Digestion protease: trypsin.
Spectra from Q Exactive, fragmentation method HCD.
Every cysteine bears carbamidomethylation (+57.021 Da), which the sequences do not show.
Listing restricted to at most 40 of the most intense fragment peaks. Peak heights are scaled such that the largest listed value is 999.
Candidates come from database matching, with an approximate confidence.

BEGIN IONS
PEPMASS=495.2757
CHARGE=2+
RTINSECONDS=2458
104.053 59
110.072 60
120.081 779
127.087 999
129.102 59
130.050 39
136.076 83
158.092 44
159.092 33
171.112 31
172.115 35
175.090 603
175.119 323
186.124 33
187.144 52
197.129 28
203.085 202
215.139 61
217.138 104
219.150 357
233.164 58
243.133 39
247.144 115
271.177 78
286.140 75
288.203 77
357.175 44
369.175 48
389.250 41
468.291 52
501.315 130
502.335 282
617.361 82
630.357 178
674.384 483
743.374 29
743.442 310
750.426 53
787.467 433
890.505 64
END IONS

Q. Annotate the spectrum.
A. 104.05 (imm M); 158.09 (y1-17); 171.11 (int(LG)); 175.09 (a2); 175.12 (y1); 187.14 (int(LT-28)); 197.13 (int(LT-18)); 203.09 (b2); 215.14 (int(LT)); 271.18 (y2-17); 286.14 (int(LGD)); 288.20 (y2); 389.25 (y3); 502.34 (y4); 617.36 (y5); 674.38 (y6); 787.47 (y7)

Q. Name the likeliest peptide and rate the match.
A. AMLGDLTLR, 99%

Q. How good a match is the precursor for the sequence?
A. The calculated value is m/z 495.2761, and the resulting error is -0.7 ppm.

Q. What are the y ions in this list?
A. y1, y2, y3, y4, y5, y6 and y7.

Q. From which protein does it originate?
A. Hypoxia up-regulated protein 1 (A0A1I8IAH5), residues 1972 to 1980; the same sequence is also encoded elsewhere (other genes: 5).

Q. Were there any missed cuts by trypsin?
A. Missed sites: 0.